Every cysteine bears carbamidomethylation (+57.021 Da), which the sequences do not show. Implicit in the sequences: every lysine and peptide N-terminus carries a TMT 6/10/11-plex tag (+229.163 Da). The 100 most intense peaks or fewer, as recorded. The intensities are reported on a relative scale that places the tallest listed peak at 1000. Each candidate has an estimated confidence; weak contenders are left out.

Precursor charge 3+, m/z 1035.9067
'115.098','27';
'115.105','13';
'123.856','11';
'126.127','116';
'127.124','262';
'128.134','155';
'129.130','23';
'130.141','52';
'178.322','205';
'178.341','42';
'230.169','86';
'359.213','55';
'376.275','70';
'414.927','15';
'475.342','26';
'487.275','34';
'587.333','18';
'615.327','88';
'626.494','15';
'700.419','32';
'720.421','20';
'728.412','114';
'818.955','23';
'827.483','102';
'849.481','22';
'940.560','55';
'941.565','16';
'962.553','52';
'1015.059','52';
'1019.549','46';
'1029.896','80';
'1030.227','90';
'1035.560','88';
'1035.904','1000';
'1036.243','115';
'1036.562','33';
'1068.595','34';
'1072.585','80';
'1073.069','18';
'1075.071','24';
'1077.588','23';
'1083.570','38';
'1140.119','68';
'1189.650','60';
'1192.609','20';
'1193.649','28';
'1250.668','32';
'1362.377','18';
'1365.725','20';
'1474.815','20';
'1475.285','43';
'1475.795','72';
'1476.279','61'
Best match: EQQIVIQSSGGLSKDDIENMVK
Confidence in the match: 99%
PTMs: only the fixed ones; Molecular formula: C125[13C]12H232N31[15N]3O44S; Bonds covered: 16 of 21; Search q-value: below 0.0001; From protein: Stress-70 protein, mitochondrial (HSPA9, P38646); Taxon: Homo sapiens; Order not shown by the fragments: S8-L12, S13-K14
Assignments:
reporter ion	126.127
reporter ion	127.124
reporter ion	128.134
reporter ion	129.130
reporter ion	130.141
intact tag	230.169
b1	359.213
y1	376.275
y2	475.342
b2	487.275
a3	587.333
b3	615.327
a4	700.419
y4	720.421
b4	728.412
y10++	818.955
b5	827.483
y5	849.481
b6	940.560
b6 13C	941.565
y6	962.553
b15++	1015.059
y15++	1019.549
precursor-H2O+++	1029.896
precursor-H2O+++ 13C	1030.227
precursor+++	1035.904
precursor+++ 13C	1036.243
b16++	1072.585
y16-NH3++	1075.071
y7	1077.588
y16++	1083.570
y17++	1140.119
y18++	1189.650
y8	1192.609
b18++	1193.649
b19++	1250.668
b21++	1365.725

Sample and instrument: The biological material was derived from Homo sapiens. Proteins were proteolysed with trypsin. The mass spectrometer used was Orbitrap Fusion Lumos, with HCD as the fragmentation method.